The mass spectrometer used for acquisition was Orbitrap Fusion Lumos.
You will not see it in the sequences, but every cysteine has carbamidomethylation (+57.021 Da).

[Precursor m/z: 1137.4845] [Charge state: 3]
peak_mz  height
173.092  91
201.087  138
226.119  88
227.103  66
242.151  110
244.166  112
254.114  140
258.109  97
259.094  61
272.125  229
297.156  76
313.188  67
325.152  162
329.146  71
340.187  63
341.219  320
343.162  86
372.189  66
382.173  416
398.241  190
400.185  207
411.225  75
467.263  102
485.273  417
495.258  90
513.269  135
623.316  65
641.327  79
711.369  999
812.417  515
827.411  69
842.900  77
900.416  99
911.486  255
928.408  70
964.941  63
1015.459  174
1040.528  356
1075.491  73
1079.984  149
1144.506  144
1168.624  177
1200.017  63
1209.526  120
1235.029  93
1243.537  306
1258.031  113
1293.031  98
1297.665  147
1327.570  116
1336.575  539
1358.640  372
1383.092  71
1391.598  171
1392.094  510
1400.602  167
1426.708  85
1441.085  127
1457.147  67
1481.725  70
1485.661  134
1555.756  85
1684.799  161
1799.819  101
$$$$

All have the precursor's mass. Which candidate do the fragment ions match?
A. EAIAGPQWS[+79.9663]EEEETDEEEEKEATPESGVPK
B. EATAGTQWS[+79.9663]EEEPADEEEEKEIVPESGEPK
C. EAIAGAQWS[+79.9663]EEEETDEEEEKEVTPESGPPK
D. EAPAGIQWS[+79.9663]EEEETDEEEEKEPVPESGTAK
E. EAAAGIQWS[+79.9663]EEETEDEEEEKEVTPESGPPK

Pick E, EAAAGIQWS[+79.9663]EEETEDEEEEKEVTPESGPPK.

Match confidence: 99%
Annotation: 244.166 y2; 341.219 y3; 398.241 y4; 485.273 y5; 711.369 y7; 812.417 y8; 911.486 y9; 1040.528 y10; 1168.624 y11; 1297.665 y12; 1426.708 y13; 1555.756 y14; 1684.799 y15; 842.900 y15^2+; 1799.819 y16; 900.416 y16^2+; 964.941 y17^2+; 1015.459 y18^2+; 1079.984 y19^2+; 1144.506 y20^2+; 201.087 b2; 272.125 b3; 343.162 b4; 400.185 b5; 513.269 b6; 641.327 b7; 827.411 b8; 467.263 y5-H2O; 1200.017 y21-H2O^2+; 1243.537 y22-H3PO4^2+; 1336.575 y23-H3PO4^2+; 1400.602 y24-H3PO4^2+; 1441.085 y24-NH3^2+; 1457.147 y25-H3PO4^2+; 1485.661 y26-H3PO4^2+; 254.114 b3-H2O; 325.152 b4-H2O; 382.173 b5-H2O; 495.258 b6-H2O; 623.316 b7-H2O; 173.092 a2; 372.189 a5; 227.103 int. PE; 242.151 int. IQ; 259.094 int. EE; 313.188 int. AAGI